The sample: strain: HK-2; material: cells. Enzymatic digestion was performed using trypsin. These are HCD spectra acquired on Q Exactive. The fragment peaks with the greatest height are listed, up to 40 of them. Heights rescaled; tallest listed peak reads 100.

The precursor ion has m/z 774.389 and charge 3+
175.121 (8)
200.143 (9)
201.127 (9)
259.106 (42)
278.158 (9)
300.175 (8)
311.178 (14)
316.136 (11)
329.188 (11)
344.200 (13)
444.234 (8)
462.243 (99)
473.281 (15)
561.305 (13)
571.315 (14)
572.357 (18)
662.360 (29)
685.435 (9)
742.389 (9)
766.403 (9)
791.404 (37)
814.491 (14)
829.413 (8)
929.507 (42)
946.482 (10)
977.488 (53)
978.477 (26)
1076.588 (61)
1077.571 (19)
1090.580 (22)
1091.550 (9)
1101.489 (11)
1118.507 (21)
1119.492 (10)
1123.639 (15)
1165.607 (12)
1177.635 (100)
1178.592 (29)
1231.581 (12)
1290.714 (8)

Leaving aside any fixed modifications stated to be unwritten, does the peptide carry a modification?
Yes, carbamidomethylation on C9.

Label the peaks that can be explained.
201.127 [b2], 259.106 [internal GNS], 278.158 [y2], 311.178 [b3-H2O], 316.136 [internal PSM], 329.188 [b3], 444.234 [y4-H2O], 462.243 [y4], 561.305 [y5], 571.315 [b5], 662.360 [y6], 742.389 [b7], 791.404 [y7], 829.413 [b8], 977.488 [y8], 1090.580 [y9], 1231.581 [b11]

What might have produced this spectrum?
- VTQLEGNSC[+57.0215]EILWETVPSMK	99%

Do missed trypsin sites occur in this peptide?
There are none.